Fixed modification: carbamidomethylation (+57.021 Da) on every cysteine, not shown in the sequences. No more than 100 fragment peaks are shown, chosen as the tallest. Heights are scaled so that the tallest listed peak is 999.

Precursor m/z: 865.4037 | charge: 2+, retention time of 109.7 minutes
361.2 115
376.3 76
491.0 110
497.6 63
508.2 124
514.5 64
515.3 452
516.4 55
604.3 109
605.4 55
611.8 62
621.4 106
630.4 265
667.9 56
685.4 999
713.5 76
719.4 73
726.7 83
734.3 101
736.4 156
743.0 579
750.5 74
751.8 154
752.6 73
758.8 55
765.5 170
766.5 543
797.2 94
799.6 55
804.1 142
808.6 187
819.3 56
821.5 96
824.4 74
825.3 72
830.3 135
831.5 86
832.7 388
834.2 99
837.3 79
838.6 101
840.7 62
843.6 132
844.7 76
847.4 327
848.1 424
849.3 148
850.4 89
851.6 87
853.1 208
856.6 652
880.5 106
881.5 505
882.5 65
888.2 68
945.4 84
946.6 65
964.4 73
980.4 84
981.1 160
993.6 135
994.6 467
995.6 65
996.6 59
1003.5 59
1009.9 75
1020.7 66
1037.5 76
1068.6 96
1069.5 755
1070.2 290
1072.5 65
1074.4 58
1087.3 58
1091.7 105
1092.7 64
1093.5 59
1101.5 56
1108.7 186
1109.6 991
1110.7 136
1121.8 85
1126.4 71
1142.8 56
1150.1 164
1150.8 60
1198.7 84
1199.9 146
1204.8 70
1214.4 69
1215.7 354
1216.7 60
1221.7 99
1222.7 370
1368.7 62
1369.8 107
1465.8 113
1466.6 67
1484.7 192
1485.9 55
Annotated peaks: 515.3 y(4); 630.4 y(5); 766.5 y(6); 881.5 y(7); 994.6 y(8); 1109.6 y(9); 1222.7 y(10); 1369.8 y(11); 685.4 y(11)++; 1484.7 y(12); 743.0 y(12)++; 808.6 y(13)++; 361.2 b(3); 508.2 b(4); 621.4 b(5); 736.4 b(6); 964.4 b(8); 1215.7 b(10); 604.3 b(5)-NH3; 719.4 b(6)-NH3; 856.6 precursor-H2O++; 516.4 y(4) iso1; 605.4 b(5)-NH3 iso1; 882.5 y(7) iso1; 995.6 y(8) iso1; 1110.7 y(9) iso1; 1216.7 b(10) iso1; 1485.9 y(12) iso1
Interpretation: NMDFLDIDK[+8.0142]DMAQR[+10.0083]
Certainty: very strong
Not ruled out: none close
Modified residues: a heavy SILAC label on K9 and a heavy SILAC label on R14
Elemental formula: C59[13C]12H114N14[15N]6O25S2
Intensity explained: 49%
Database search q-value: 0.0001
Neutral mass: 1728.793 Da

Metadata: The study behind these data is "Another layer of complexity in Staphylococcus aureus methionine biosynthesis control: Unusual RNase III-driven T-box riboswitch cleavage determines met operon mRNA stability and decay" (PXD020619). The specimen is from Staphylococcus aureus subsp. aureus str. Newman. Digestion protease: trypsin. The spectra were recorded with CID fragmentation. Fragments were measured at unit resolution, so match them within 0.5 m/z.